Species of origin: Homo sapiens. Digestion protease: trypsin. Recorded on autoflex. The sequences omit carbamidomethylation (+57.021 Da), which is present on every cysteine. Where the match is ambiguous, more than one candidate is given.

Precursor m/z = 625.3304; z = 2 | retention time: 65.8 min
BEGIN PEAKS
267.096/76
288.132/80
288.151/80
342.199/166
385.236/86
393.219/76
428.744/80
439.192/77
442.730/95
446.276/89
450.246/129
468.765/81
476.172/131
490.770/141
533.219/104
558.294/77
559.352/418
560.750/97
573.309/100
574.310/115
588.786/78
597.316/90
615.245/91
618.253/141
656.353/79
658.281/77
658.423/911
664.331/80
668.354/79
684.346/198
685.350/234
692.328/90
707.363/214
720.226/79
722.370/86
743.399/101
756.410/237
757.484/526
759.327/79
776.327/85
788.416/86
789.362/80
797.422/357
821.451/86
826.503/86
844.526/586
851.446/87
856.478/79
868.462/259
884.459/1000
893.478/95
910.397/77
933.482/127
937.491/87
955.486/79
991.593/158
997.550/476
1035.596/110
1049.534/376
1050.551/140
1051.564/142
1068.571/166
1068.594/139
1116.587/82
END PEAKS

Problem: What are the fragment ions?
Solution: 1049.534 (y9), 288.151 (b3 +SLS), 756.410 (b7), 884.459 (b8 +Q), 442.730 (b8^2), 997.550 (b9 +L), 1068.594 (b10 +A), 573.309 (y10-NH3^2), 490.770 (b9-NH3^2), 1051.564 (b10-NH3), 450.246 (int. HAQL)

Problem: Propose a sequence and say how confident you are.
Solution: {"SLSLFHAQLAY": "98%"}

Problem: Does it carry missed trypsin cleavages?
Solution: Zero.

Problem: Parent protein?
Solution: Serine/threonine-protein phosphatase 2A 56 kDa regulatory subunit epsilon isoform (PPP2R5E, Q16537), residues 276 to 286.

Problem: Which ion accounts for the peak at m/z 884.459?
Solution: The peak at m/z 884.459 is the ion b8, which here means the first 8 residues (SLSLFHAQ), charge 1+.

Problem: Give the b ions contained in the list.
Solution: b3, b7, b8, b9 and b10.